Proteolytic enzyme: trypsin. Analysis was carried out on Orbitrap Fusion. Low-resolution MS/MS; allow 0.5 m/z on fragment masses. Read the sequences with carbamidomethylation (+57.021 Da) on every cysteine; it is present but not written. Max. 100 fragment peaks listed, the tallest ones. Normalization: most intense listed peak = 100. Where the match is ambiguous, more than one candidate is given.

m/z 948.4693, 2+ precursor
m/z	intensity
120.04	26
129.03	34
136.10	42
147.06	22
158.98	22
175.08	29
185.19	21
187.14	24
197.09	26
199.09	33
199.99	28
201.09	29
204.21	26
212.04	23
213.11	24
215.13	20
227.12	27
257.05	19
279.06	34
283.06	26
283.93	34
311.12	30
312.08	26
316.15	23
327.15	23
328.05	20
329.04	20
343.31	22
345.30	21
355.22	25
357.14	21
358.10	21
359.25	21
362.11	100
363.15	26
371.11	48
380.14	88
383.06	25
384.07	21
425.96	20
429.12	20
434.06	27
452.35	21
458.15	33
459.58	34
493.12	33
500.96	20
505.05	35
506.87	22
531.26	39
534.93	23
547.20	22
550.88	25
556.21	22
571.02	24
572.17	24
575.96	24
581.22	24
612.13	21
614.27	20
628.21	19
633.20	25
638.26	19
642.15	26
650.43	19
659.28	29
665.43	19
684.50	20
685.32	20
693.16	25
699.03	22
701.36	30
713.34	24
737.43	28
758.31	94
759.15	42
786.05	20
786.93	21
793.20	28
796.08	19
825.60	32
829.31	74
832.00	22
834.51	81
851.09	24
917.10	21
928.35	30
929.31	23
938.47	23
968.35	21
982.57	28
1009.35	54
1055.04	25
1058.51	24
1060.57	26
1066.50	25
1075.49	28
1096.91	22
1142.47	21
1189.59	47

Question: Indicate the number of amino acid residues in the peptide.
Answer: Its length is 18 residues.

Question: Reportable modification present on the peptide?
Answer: No, none.

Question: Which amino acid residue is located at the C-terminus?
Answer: Residue: lysine (K).

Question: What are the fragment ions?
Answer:
147.06 y1
204.21 y2
531.26 y5
701.36 y7
758.31 y8
829.31 y9
928.35 y10
1075.49 y11
1189.59 y12
279.06 b2
380.14 b3
968.35 b8
129.03 y1-18
1058.51 y11-17
362.11 b3-18
493.12 b4-18
120.04 imm(F)
136.10 imm(Y)
363.15 b3-18 iso1
759.15 y8 iso1

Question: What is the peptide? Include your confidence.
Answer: {"DYTMPVNFVAGGIQQAGK": "confident"}